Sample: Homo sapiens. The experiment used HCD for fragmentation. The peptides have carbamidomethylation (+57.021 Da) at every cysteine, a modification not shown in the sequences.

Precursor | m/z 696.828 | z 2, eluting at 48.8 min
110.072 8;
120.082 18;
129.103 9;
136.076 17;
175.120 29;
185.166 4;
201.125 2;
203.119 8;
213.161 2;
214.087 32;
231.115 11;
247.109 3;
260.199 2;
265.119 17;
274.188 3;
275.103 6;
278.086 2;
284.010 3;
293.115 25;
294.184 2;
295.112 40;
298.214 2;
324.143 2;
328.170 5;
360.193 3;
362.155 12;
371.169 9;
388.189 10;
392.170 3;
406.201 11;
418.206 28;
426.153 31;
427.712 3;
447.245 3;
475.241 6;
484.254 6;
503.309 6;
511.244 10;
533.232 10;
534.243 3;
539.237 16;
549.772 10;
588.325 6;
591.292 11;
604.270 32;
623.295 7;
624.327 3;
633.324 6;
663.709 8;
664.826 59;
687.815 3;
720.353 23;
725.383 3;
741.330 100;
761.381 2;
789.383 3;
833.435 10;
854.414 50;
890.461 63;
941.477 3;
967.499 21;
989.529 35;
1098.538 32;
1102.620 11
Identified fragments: 110.072 -> H immonium | 120.082 -> F immonium | 175.120 -> y1 | 231.115 -> b2-CH4SO | 295.112 -> b2 | 362.155 -> b3-CH4SO | 371.169 -> y6++ | 392.170 -> M[Oxidation]ML internal | 418.206 -> y3 | 426.153 -> b3 | 427.712 -> y7++ | 475.241 -> b4-CH4SO | 484.254 -> y8++ | 511.244 -> a4 | 533.232 -> y4 | 539.237 -> b4 | 549.772 -> y9++ | 588.325 -> b5-CH4SO | 591.292 -> y10-CH4SO++ | 604.270 -> y5 | 623.295 -> y10++ | 664.826 -> parent-CH4SO++ | 687.815 -> parent-H2O++ | 725.383 -> b6-CH4SO | 741.330 -> y6 | 789.383 -> b6 | 854.414 -> y7 | 967.499 -> y8 | 1098.538 -> y9
Putative peptide: FM[Oxidation]MLIHADQDR (prob. 99%)
Elemental formula: C59H93N17O18S2
Theoretical neutral mass: 1391.6326 Da
Bond coverage: 9 of 10
Source protein: Coatomer subunit beta (COPB1, P53618)
Protein positions: 194-204
Precursor neutral mass: 1391.641 Da
Residues whose order the peaks leave open: Q9-D10